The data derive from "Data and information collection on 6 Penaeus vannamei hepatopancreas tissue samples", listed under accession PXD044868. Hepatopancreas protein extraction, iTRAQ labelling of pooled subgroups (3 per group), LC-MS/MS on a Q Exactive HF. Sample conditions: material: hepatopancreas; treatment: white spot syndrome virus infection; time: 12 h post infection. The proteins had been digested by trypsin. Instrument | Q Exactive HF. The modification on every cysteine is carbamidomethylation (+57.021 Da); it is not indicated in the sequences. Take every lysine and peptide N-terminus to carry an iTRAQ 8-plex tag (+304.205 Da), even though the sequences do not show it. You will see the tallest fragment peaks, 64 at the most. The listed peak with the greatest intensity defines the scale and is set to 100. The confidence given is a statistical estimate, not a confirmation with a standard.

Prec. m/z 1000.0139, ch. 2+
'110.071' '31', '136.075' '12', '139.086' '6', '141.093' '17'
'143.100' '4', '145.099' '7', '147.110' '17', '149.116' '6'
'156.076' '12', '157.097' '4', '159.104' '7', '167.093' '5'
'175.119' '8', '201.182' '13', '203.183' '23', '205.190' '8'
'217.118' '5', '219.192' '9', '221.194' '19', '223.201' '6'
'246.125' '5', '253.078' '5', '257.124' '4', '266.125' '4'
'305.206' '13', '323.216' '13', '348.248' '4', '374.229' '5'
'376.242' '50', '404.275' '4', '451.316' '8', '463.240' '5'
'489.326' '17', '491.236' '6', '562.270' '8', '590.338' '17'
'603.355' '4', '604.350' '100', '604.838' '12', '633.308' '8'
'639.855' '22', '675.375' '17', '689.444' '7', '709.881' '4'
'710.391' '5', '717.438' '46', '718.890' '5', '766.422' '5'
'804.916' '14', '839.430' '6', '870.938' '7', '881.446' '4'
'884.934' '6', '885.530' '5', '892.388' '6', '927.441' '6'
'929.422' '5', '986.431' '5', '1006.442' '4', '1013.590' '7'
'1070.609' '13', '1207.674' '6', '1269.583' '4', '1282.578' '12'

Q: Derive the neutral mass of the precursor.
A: (m/z − 1.00728) × 2 = 1998.013 Da.

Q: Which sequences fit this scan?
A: AIDIPAQGHAASGDCIV (prob. 0.99)

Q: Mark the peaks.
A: 110.07 = Imm-H; 257.12 = internal AQG; 266.13 = internal GHA; 348.25 = a1; 376.24 = b1; 489.33 = b2; 491.24 = internal PAQGH; 562.27 = internal PAQGHA; 604.35 = b3; 639.86 = b10^2; 675.38 = b11^2; 689.44 = a4; 709.88 = b12-18^2; 717.44 = b4; 718.89 = b12^2; 804.92 = b14^2; 884.93 = b15^2; 885.53 = b6; 986.43 = y10; 1013.59 = b7; 1070.61 = b8; 1207.67 = b9; 1282.58 = y13

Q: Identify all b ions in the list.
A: b1, b2, b3, b4, b6, b7, b8, b9, b10, b11, b12, b14 and b15.

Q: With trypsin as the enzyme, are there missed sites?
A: Missed cleavages: none.

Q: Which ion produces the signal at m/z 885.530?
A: m/z 885.530 = b6; the first 6 residues (AIDIPA), charge 1+.

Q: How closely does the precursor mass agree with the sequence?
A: Using the theoretical m/z of 1000.0146, one obtains an error of -0.7 ppm.